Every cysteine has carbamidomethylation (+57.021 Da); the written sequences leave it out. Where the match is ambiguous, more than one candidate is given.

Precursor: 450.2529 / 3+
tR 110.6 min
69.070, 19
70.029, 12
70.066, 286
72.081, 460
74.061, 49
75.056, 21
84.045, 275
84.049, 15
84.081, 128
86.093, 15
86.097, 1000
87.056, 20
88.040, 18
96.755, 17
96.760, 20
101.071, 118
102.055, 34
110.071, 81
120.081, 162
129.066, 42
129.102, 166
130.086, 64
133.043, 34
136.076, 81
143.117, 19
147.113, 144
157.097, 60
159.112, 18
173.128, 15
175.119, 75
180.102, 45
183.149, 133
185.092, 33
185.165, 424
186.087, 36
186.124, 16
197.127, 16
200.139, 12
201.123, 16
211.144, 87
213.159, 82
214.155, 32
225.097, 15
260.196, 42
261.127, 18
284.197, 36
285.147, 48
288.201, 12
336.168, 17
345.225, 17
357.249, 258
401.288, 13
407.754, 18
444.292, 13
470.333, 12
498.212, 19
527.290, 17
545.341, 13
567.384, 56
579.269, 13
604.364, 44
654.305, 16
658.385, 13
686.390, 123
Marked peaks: 147.113 y1 +K, 74.061 y1^2, 260.196 y2 +L, 357.249 y3 +P, 470.333 y4 +L, 567.384 y5 +P, 284.197 y5^2, 498.212 b4, 654.305 b6 +VG, 129.102 y1-H2O, 130.086 y1-NH3, 579.269 b5-H2O, 133.043 a1, 157.097 internal-VG, 183.149 internal-PL-CO, 186.087 internal-GQ, 211.144 internal-PL, 225.097 internal-HS, 70.066 immonium P, 72.081 immonium V, 84.045 immonium Q-NH3, 84.081 immonium K-NH3, 86.097 immonium L/I, 101.071 immonium Q, 110.071 immonium H
Top hit: CLHSVGQPLPLK (99%)
Molecular formula: C60H101N17O16S
Theoretical neutral mass: 1347.7333 Da
Error: +2.6 ppm
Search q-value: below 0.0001
Protein: phosphoenolpyruvate carboxykinase (GTP) (TRIADDRAFT_49773, B3RIR2)
Position in protein: 179-190
Neutral mass: 1347.737 Da
Stretches of unproven order: C1-S4, V5-G6

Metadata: organism=Trichoplax sp. H2. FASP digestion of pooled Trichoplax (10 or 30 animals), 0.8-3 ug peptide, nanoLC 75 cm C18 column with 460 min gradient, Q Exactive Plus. Experimental condition: material: whole animals. The protease used was trypsin. The fragmentation method was HCD.